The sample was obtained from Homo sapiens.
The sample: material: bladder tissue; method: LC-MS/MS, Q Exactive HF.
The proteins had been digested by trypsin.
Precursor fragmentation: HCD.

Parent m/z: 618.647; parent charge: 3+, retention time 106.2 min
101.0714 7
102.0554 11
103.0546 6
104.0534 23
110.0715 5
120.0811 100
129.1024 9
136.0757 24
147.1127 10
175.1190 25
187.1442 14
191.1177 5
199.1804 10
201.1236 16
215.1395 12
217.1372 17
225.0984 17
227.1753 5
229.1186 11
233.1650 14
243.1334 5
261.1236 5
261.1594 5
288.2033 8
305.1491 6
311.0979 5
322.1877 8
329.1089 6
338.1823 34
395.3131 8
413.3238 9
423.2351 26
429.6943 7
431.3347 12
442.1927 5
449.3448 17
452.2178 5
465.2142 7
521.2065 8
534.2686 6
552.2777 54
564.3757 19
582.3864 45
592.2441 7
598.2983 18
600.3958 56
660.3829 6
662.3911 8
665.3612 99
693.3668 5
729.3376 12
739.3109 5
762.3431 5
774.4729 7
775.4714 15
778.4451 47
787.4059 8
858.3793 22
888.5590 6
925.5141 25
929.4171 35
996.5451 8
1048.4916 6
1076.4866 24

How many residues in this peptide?
Number of residues: 15.

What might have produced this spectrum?
SHLPYMEAFILETFR
Assignment confidence: firm

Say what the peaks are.
E immonium	102.0554
M immonium	104.0534
H immonium	110.0715
F immonium	120.0811
Y immonium	136.0757
y1	175.1190
internal IL-28	199.1804
internal LE-28	215.1395
b2	225.0984
internal IL	227.1753
internal FI-28	233.1650
internal LE	243.1334
internal PY	261.1236
internal FI	261.1594
y2	322.1877
b3	338.1823
y3	423.2351
b7^2	429.6943
b8^2	465.2142
internal PYME	521.2065
y4-18	534.2686
y4	552.2777
internal PYMEA	592.2441
b5	598.2983
y5	665.3612
b6	729.3376
internal PYMEAF	739.3109
y6	778.4451
b7	858.3793
y7	925.5141
b8	929.4171
y8	996.5451
a9	1048.4916
b9	1076.4866

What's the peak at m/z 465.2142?
At m/z 465.2142: b8^2, corresponding to the first 8 residues (SHLPYMEA), charge 2+.

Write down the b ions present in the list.
b2, b3, b5, b6, b7, b8 and b9.

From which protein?
Cytochrome P450 1A1 (CYP1A1, P04798), residues 363 to 377.

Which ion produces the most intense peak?
Identity of m/z 120.0811: F immonium - the immonium ion of phenylalanine.